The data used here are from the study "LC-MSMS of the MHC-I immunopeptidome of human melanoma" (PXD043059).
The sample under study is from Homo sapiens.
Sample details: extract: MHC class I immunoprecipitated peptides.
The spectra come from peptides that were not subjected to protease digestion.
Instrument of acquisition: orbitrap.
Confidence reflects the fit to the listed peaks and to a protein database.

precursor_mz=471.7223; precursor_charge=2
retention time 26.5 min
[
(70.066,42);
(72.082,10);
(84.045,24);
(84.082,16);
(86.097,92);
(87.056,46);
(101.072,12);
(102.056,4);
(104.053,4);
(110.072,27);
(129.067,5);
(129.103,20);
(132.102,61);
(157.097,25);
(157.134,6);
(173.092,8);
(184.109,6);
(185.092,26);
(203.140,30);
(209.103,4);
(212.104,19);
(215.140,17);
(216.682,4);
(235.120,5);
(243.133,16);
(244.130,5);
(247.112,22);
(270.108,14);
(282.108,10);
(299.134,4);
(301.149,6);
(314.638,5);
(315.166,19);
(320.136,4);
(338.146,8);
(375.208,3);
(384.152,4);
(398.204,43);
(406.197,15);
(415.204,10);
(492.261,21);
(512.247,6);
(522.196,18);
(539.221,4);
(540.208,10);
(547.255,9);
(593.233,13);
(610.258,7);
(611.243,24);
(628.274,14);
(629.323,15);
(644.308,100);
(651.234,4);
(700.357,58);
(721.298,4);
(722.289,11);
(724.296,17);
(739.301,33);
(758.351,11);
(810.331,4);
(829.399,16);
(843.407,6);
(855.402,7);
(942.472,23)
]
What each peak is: 247.112 y2+; 375.208 y3+; 547.255 y5+; 644.308 y6+; 758.351 y7+; 855.402 y8+; 185.092 b2+; 299.134 b3+; 282.108 b3-NH3+; 157.097 a2+; 270.108 internal PGD; 301.149 internal GDK; 384.152 internal NPGD; 398.204 internal PGDK; 70.066 imm. P; 84.082 imm. K-NH3; 87.056 imm. N; 104.053 imm. M
Match: SPNPGDKPM (0.99)
Mods: none | Theoretical neutral mass: 941.4277 Da | Error: +2.5 ppm | Explained intensity: 35% | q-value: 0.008 | Species: Homo sapiens | Order not shown by the fragments: G5-D6, P8-M9